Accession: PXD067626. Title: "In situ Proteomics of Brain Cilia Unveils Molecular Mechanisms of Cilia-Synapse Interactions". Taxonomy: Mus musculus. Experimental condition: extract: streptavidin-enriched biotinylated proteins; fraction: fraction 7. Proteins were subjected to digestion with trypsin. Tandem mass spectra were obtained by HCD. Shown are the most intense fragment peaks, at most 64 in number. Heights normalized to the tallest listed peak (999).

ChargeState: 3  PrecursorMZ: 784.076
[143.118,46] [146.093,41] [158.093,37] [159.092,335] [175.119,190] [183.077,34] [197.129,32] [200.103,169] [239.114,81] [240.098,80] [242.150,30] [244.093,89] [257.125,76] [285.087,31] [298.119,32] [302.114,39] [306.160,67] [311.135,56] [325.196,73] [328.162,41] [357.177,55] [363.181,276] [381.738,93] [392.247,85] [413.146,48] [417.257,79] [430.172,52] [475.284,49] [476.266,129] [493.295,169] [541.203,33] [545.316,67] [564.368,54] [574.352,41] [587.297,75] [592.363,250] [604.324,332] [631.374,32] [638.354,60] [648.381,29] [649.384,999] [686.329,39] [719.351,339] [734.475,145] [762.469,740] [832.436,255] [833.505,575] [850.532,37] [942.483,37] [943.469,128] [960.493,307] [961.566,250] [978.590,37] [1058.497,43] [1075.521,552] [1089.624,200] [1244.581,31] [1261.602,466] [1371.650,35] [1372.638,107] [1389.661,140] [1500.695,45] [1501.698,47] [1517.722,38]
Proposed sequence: [TMTpro]-STVGLAQQWDQLDQLGMR
Confidence: near certain
Other candidates: none
PTMs: a TMTpro tag on the N-terminus; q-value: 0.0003; Source protein: Spectrin alpha chain, non-erythrocytic 1 (Sptan1, P16546); Specificity: one end was not made by the enzyme
Identified fragments: y1-NH3 158.093 | imm(W) 159.092 | y1 175.119 | internal AQ 200.103 | internal QL 242.150 | internal DQ 244.093 | internal QQ 257.125 | internal WD 302.114 | y2 306.160 | internal AQQ 328.162 | internal DQL 357.177 | y3 363.181 | b1 392.247 | internal QWD 430.172 | b2-H2O 475.284 | y4 476.266 | b2 493.295 | a3 564.368 | b3-H2O 574.352 | y5-NH3 587.297 | b3 592.363 | y5 604.324 | b4-H2O 631.374 | b4 649.384 | y11-H2O^2 686.329 | y6 719.351 | a5 734.475 | b5 762.469 | y7 832.436 | b6 833.505 | y8-H2O 942.483 | y8-NH3 943.469 | y8 960.493 | b7 961.566 | y9-NH3 1058.497 | y9 1075.521 | b8 1089.624 | y10-NH3 1244.581 | y10 1261.602 | y11-H2O 1371.650 | y11-NH3 1372.638 | y11 1389.661 | y12-NH3 1500.695 | y12-NH3 13C 1501.698 | y12 1517.722